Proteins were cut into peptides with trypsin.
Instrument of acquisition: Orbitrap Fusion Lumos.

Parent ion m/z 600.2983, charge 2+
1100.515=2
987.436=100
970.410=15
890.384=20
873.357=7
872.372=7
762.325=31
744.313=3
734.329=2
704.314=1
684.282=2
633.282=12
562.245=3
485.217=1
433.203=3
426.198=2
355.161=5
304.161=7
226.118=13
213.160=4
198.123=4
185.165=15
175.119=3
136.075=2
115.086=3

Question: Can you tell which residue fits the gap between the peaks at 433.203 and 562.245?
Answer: The spacing of 129.042 matches glutamate (E), whose residue mass is 129.043.

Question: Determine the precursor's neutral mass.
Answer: It comes to 1198.582 Da, via (m/z − 1.00728) × 2.

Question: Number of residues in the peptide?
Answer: Number of residues: 10.

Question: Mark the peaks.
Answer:
- 175.119: y1
- 304.161: y2
- 433.203: y3
- 562.245: y4
- 633.282: y5
- 762.325: y6
- 890.384: y7
- 987.436: y8
- 1100.515: y9
- 213.160: b2
- 744.313: y6-H2O
- 872.372: y7-H2O
- 873.357: y7-NH3
- 970.410: y8-NH3
- 485.217: y8-H2O++
- 185.165: a2
- 198.123: internal PQ-CO
- 226.118: internal PQ
- 355.161: internal PQE
- 426.198: internal PQEA
- 684.282: internal PQEAEE

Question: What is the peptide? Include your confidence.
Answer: VLPQEAEEER
Certainty: high

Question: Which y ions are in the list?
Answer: y1, y2, y3, y4, y5, y6, y7, y8 and y9.

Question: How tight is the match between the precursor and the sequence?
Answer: The calculated m/z equals 600.2988; accordingly, the error equals -0.8 ppm.